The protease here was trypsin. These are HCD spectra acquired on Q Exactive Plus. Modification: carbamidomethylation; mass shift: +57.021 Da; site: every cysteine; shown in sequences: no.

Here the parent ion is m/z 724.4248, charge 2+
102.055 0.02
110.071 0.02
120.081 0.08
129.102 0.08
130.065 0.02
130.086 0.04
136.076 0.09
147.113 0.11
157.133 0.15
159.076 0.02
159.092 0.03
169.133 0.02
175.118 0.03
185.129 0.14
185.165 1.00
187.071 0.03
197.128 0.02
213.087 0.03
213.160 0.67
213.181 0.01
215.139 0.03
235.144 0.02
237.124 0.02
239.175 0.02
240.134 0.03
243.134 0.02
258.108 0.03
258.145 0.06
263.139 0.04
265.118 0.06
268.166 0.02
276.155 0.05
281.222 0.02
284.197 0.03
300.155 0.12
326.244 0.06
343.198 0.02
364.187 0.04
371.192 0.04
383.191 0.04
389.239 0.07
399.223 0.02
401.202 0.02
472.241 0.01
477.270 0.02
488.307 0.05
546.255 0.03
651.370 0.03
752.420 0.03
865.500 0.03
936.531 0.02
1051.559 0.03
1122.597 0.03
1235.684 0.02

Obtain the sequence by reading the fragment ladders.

A precursor at m/z 724.4248 with charge 2+ means a neutral mass of 1446.835 Da.

The y ladder begins at 19.018 (water plus a proton) and is read from the C-terminus:
y1 147.113: +128.095 = K
y2 276.155: +129.042 = E
y3 389.239: +113.084 = L/I
y4 488.307: +99.068 = V
y5 651.370: +163.063 = Y
y6 752.420: +101.050 = T
y7 865.500: +113.080 = L/I
y8 936.531: +71.031 = A
y9 1051.559: +115.028 = D
y10 1122.597: +71.038 = A
y11 1235.684: +113.087 = L/I
The last y ion falls 212.16 short of MH+, which corresponds to perhaps L/I + V (order unknown)

b ladder, starting at 1.007 for a proton, read from the N-terminus:
b2 213.160: +212.153 = perhaps L/I + V (order unknown)
b3 326.244: +113.084 = L/I

Putting the steps together: {212.153}LADALTYVLEK. This is not a full sequence. L is written for L/I.

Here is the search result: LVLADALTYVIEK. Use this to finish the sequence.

212.153: LV, 212.152 by calculation
The whole peptide comes to 1446.833 Da, against 1446.835 measured.

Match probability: 0.99
Assigned peaks: 185.17 [a(2)]; 213.16 [b(2)]; 157.13 [internal LA-CO]; 185.13 [internal LA]; 300.16 [internal LAD]; 147.11 [y(1)]; 136.08 [Imm-Y]; 129.10 [y(1)-H2O]; 389.24 [y(3)]; 258.15 [y(2)-H2O]; 326.24 [b(3)]; 265.12 [internal TY]; 488.31 [y(4)]; 276.16 [y(2)]; 371.19 [internal LADA]; 130.09 [y(1)-NH3]; 364.19 [internal TYV]; 263.14 [internal YV]; 752.42 [y(6)]; 258.11 [internal ADA]; 215.14 [internal LT]; 651.37 [y(5)]; 865.50 [y(7)]; 187.07 [internal AD]; 284.20 [internal VLA]; 1122.60 [y(10)]; 1051.56 [y(9)]; 197.13 [internal LT-H2O]; 237.12 [internal TY-CO]; 159.08 [internal AD-CO]; 401.20 [internal DALT]; 477.27 [internal LTYV]; 1235.68 [y(11)]; 243.13 [internal IE]; 936.53 [y(8)]; 102.06 [Imm-E]; 235.14 [internal YV-CO]; 399.22 [internal VLAD]